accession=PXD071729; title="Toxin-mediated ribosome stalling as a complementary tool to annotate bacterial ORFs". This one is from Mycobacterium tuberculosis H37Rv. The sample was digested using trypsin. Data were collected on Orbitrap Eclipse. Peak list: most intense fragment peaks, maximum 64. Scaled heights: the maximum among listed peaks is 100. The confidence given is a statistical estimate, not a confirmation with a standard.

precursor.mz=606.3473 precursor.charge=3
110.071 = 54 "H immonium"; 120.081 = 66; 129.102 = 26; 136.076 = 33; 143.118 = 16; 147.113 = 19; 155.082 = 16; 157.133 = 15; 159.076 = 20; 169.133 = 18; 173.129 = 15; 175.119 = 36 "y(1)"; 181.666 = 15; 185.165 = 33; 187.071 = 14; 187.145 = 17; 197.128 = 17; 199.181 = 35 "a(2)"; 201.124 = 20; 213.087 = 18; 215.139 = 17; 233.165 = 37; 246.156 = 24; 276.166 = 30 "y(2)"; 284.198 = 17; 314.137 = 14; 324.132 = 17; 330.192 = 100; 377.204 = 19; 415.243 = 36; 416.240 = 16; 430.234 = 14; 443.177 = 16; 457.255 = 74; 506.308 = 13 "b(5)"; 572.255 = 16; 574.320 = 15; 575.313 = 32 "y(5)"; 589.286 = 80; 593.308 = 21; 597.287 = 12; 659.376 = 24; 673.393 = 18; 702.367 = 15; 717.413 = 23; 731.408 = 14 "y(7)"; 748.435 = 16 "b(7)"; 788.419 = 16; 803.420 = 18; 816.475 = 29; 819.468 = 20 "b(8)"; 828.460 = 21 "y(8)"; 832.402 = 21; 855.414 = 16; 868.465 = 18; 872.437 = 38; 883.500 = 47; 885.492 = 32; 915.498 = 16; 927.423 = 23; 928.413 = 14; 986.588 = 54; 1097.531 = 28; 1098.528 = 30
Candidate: ILAHAIEAIGPGVLADTR
Probability: 99%
Mass error: -0.3 ppm
Share of listed intensity explained: 16%
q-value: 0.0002
Order taken from the database: I1-A5, I6-E7, I9-G10, G12-V13, L14-D16